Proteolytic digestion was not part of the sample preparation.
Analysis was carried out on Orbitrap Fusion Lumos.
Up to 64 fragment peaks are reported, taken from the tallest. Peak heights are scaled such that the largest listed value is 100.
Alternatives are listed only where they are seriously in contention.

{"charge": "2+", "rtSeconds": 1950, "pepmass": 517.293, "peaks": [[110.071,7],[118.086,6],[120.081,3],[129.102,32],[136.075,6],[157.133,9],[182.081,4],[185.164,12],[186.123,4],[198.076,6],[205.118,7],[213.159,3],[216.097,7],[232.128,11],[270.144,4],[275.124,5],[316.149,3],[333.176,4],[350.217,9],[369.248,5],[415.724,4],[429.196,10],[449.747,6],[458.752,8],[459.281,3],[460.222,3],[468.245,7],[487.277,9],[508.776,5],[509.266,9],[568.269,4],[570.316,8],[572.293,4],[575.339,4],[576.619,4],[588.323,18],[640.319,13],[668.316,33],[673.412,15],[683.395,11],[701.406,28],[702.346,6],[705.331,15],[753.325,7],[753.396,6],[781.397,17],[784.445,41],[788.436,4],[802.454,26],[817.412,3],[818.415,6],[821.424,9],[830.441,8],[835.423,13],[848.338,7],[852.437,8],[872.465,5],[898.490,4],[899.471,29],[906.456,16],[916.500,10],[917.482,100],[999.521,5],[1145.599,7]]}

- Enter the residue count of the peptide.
  Peptide length = 9 residues.

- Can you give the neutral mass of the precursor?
  In daltons, 1032.571, from (m/z − 1.00728) × 2.

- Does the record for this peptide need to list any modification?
  None to report.

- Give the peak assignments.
  118.086 -> y1 +V | 232.128 -> y2 +N | 333.176 -> y3 +T | 821.424 -> y7 | 213.159 -> b2 +VL | 350.217 -> b3 +H | 487.277 -> b4 +H | 588.323 -> b5 +T | 701.406 -> b6 +L | 802.454 -> b7 +T | 916.500 -> b8 +N | 458.752 -> b8(2+) | 316.149 -> y3-17 | 917.482 -> y8-17 | 570.316 -> b5-18 | 683.395 -> b6-18 | 784.445 -> b7-18 | 898.490 -> b8-18 | 899.471 -> b8-17 | 449.747 -> b8-18(2+) | 185.164 -> a2 | 459.281 -> a4 | 673.412 -> a6 | 508.776 -> p-17(2+) | 216.097 -> int TN | 275.124 -> int HH | 110.071 -> imm H

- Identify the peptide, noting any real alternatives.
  {"VLHHTLTNV": "99%"}

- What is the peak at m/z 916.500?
  The identity of the m/z 916.500 peak is b8: the first 8 residues (VLHHTLTN), charge 1+.

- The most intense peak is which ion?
  The signal at m/z 917.482 is annotated y8-17: the last 8 residues (LHHTLTNV), charge 1+ after loss of ammonia.

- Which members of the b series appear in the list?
  b2, b3, b4, b5, b6, b7 and b8.

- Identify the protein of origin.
  eIF-2-alpha kinase GCN2 (EIF2AK4, Q9P2K8, Homo sapiens), residues 1014 to 1022.